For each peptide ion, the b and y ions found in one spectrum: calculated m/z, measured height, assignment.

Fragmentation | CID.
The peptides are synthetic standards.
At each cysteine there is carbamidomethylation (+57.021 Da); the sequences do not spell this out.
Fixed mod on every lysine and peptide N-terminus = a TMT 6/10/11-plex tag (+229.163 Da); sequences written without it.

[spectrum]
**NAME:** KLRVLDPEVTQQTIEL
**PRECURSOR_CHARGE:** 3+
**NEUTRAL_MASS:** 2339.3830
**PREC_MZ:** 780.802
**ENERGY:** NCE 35
     mass rel. int.     label
  534.887       4.5   b(5) 2+
  587.428       3.0      b(1)
  592.400     100.0   b(6) 2+
  603.335       1.5      y(5)
  700.512       3.0      b(2)
  705.448      16.4   b(8) 2+
  731.393      16.4      y(6)
  754.982      34.3   b(9) 2+
  805.506      14.9  b(10) 2+
  832.441       1.5      y(7)
  869.535      31.4  b(11) 2+
  933.564      37.3  b(12) 2+
  984.088      44.8  b(13) 2+
 1040.630      53.7  b(14) 2+
 1105.151       7.5  b(15) 2+
 1157.605      11.9     y(10)
 1183.793       9.0      b(6)

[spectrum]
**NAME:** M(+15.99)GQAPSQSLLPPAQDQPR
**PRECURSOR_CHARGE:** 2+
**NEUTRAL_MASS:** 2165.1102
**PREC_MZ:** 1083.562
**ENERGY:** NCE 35
     mass rel. int.     label
  400.230      11.0      y(3)
  515.257       2.0      y(4)
  562.286       3.0      b(3)
  633.323       6.0      b(4)
  643.316       3.0      y(5)
  714.353       2.0      y(6)
  811.406       5.0      y(7)
  908.458     100.0      y(8)
  945.466       2.0      b(7)
 1021.543      10.0      y(9)
 1032.498       3.0      b(8)
 1134.627       3.0     y(10)
 1145.582       8.0      b(9)
 1221.659       4.0     y(11)
 1258.666      47.0     b(10)
 1349.717       1.0     y(12)
 1523.809       1.0     b(13)
 1533.802      16.0     y(14)
 1604.839       3.0     y(15)
 1766.894       8.0     b(15)
 1789.919       2.0     y(17)
 1894.953       1.0     b(16)

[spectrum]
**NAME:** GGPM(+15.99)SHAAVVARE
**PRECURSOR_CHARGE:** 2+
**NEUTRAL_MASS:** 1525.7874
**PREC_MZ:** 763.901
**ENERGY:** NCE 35
     mass rel. int.     label
  287.192       8.0      b(1)
  304.162       3.0      y(2)
  344.213       7.0      b(2)
  358.208       2.0   y(7) 2+
  375.199      10.0      y(3)
  406.700       9.0   b(6) 2+
  426.738       1.0   y(8) 2+
  441.266       3.0      b(3)
  442.218      16.0   b(7) 2+
  474.267      25.0      y(4)
  477.737      12.0   b(8) 2+
  527.271      34.0   b(9) 2+
  573.336      16.0      y(5)
  576.805      18.0  b(10) 2+
  588.301       5.0      b(4)
  592.298       7.0  y(11) 2+
  612.324      14.0  b(11) 2+
  620.809       6.0  y(12) 2+
  644.373      32.0      y(6)
  675.333      20.0      b(5)
  690.374      61.0  b(12) 2+
  715.410     100.0      y(7)
  812.392       8.0      b(6)
  852.469      19.0      y(8)
  883.429      13.0      b(7)
  939.501      16.0      y(9)
  954.466       5.0      b(8)
 1053.535      10.0      b(9)
 1086.536       2.0     y(10)
 1152.603      12.0     b(10)
 1183.589       8.0     y(11)
 1223.640       5.0     b(11)
 1240.610       8.0     y(12)

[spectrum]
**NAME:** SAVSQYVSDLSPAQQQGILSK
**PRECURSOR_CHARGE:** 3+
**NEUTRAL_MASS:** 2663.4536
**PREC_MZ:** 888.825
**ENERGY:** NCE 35
     mass rel. int.     label
  288.700      12.5   y(3) 2+
  317.202       4.2      b(1)
  345.242       8.3   y(4) 2+
  376.276     100.0      y(1)
  388.239       4.2      b(2)
  437.782       4.2   y(6) 2+
  463.308      54.2      y(2)
  487.308      29.2      b(3)
  501.811      20.8   y(7) 2+
  565.840      16.7   y(8) 2+
  574.340      25.0      b(4)
  576.392      83.3      y(3)
  601.359      37.5   y(9) 2+
  649.885      83.3  y(10) 2+
  689.476      29.2      y(4)
  693.401      62.5  y(11) 2+
  702.398      50.0      b(5)
  746.497      66.7      y(5)
  749.943      29.2  y(12) 2+
  807.457      70.8  y(13) 2+
  850.973      45.8  y(14) 2+
  865.462      62.5      b(6)
  874.556      75.0      y(6)
  964.530      54.2      b(7)
  982.039      16.7  y(16) 2+
 1002.615      37.5      y(7)
 1046.068      50.0  y(17) 2+
 1051.562      20.8      b(8)
 1089.584      12.5  y(18) 2+
 1130.673      25.0      y(8)
 1166.589      20.8      b(9)
 1174.637      16.7  y(20) 2+
 1201.710      54.2      y(9)
 1279.673      54.2     b(10)
 1298.763      45.8     y(10)
 1366.705      95.8     b(11)
 1385.795      16.7     y(11)
 1534.795       4.2     b(13)
 1662.854       4.2     b(14)

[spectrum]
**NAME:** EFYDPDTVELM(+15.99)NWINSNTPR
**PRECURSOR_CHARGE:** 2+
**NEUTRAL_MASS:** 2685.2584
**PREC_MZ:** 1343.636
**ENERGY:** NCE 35
     mass rel. int.     label
  506.281       6.3      b(2)
  669.345       6.3      b(3)
  688.337       3.2      y(6)
  784.371     100.0      b(4)
  801.421       3.2      y(7)
  987.501       1.6      y(8)
  996.451      19.0      b(6)
 1097.499       1.6      b(7)
 1101.544       4.8      y(9)
 1196.567       4.8      b(8)
 1248.579       3.2     y(10)
 1325.610       7.9      b(9)
 1361.663       1.6     y(11)
 1438.694       3.2     b(10)
 1490.706       4.8     y(12)
 1690.822      11.1     y(14)
 1885.852       4.8     b(13)
 1902.901      34.9     y(16)

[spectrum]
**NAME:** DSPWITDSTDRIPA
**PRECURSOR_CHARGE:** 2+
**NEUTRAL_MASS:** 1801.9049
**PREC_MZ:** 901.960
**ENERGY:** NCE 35
     mass rel. int.     label
  300.192       1.0      y(3)
  345.197      20.0      b(1)
  432.229      15.0      b(2)
  456.293      29.0      y(4)
  488.241       1.0   y(9) 2+
  529.282       6.0      b(3)
  544.783       3.0  y(10) 2+
  571.320       5.0      y(5)
  637.822       1.0  y(11) 2+
  672.367       6.0      y(6)
  686.349       5.0  y(12) 2+
  715.361      34.0      b(4)
  729.865       5.0  y(13) 2+
  752.367      95.0  b(11) 2+
  759.400     100.0      y(7)
  808.910      33.0  b(12) 2+
  828.445      31.0      b(5)
  857.436      51.0  b(13) 2+
  874.427      14.0      y(8)
  929.493       8.0      b(6)
  975.474      19.0      y(9)
 1044.520      89.0      b(7)
 1088.558      10.0     y(10)
 1131.552       4.0      b(8)
 1232.600       3.0      b(9)
 1274.638       6.0     y(11)
 1347.627      30.0     b(10)
 1371.690      26.0     y(12)
 1458.722      22.0     y(13)
 1503.728       1.0     b(11)
 1616.812       2.0     b(12)

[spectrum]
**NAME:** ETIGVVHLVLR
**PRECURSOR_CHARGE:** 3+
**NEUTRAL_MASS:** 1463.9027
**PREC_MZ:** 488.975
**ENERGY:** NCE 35
     mass rel. int.     label
  175.119      11.0      y(1)
  250.681       9.0   y(4) 2+
  288.203       8.0      y(2)
  319.211      78.0   y(5) 2+
  359.213       4.0      b(1)
  368.745      27.0   y(6) 2+
  387.271      60.0      y(3)
  418.279       9.0   y(7) 2+
  446.790      11.0   y(8) 2+
  460.260      15.0      b(2)
  500.355     100.0      y(4)
  503.332       1.0   y(9) 2+
  539.827      30.0   b(8) 2+
  553.856       3.0  y(10) 2+
  573.345       9.0      b(3)
  589.361      17.0   b(9) 2+
  630.366      43.0      b(4)
  637.414      79.0      y(5)
  645.903      10.0  b(10) 2+
  729.434      78.0      b(5)
  736.483      16.0      y(6)
  828.503      77.0      b(6)
  892.573       3.0      y(8)

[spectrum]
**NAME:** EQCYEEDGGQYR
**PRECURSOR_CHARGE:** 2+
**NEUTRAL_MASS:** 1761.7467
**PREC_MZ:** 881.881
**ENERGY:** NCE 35
     mass rel. int.     label
  338.182       2.0      y(2)
  359.213       6.0      b(1)
  487.271       7.0      b(2)
  523.262       2.0      y(4)
  580.284     100.0      y(5)
  647.302       6.0      b(3)
  695.311      12.0      y(6)
  810.365      10.0      b(4)
  824.353      11.0      y(7)
  939.408      18.0      b(5)
  953.396       4.0      y(8)
 1068.451      15.0      b(6)
 1116.459       7.0      y(9)
 1183.478      80.0      b(7)
 1240.499       4.0      b(8)
 1276.490       5.0     y(10)
 1297.520       3.0      b(9)
 1404.548       5.0     y(11)
 1425.579       4.0     b(10)
 1588.642       5.0     b(11)